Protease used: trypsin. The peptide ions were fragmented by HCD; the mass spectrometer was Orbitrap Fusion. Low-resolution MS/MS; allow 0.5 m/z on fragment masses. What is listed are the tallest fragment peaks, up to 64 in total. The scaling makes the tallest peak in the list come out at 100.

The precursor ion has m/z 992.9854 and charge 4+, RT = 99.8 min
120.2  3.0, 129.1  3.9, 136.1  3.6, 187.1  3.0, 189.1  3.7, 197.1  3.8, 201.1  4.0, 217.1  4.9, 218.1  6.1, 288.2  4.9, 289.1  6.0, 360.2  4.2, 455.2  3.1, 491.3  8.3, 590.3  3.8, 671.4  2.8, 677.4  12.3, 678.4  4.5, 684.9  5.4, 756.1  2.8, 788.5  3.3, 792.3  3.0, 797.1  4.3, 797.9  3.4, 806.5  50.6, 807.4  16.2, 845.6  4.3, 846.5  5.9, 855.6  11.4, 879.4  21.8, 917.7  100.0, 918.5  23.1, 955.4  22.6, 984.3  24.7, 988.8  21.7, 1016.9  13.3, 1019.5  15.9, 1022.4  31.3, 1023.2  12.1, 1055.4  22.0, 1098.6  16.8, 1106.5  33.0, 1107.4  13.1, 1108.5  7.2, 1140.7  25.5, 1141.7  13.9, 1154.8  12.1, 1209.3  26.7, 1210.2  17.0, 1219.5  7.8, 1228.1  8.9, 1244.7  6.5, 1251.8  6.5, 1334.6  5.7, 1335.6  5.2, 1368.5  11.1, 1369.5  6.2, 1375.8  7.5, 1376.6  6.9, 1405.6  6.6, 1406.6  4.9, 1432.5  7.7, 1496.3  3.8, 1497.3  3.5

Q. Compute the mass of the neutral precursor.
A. It comes to 3967.912 Da, via (m/z − 1.00728) × 4.

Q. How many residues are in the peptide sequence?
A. It has 35 residues.

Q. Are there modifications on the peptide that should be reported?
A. Nope.

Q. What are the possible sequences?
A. SEALAYREADFDILEWRVDHFADLSNVESVMAAAK (99%)

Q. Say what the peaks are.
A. 120.2 (Imm-F); 129.1 (y1-H2O); 136.1 (Imm-Y); 189.1 (a2); 217.1 (b2); 218.1 (y2); 288.2 (b3); 289.1 (y3); 360.2 (y4); 491.3 (y5); 590.3 (y6); 677.4 (y7); 678.4 (y7 13C); 684.9 (b12++); 806.5 (y8 or b20+++); 845.6 (y16++); 855.6 (b21+++); 879.4 (b22+++); 917.7 (b23+++); 984.3 (b25+++); 988.8 (precursor-H2O++++); 1019.5 (y10); 1022.4 (b26+++); 1055.4 (b27+++); 1098.6 (b28+++); 1106.5 (y11 or b10); 1140.7 (b19++); 1209.3 (b20++); 1219.5 (y12); 1228.1 (y32+++); 1244.7 (y22++); 1334.6 (y13); 1335.6 (y13 13C); 1368.5 (b12); 1369.5 (b12 13C); 1375.8 (b23++); 1405.6 (y14); 1406.6 (y14 13C)

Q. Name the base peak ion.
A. m/z 917.7 is labelled b23+++, which refers to the first 23 residues (SEALAYREADFDILEWRVDHFAD), charge 3+.

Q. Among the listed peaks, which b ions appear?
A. b2, b3, b12, b19, b20, b21, b22, b23, b25, b26, b27 and b28.

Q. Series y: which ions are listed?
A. y2, y3, y4, y5, y6, y7, y10, y12, y13, y14, y16, y22 and y32.

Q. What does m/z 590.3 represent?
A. The identity of the m/z 590.3 peak is y6: the last 6 residues (VMAAAK), charge 1+.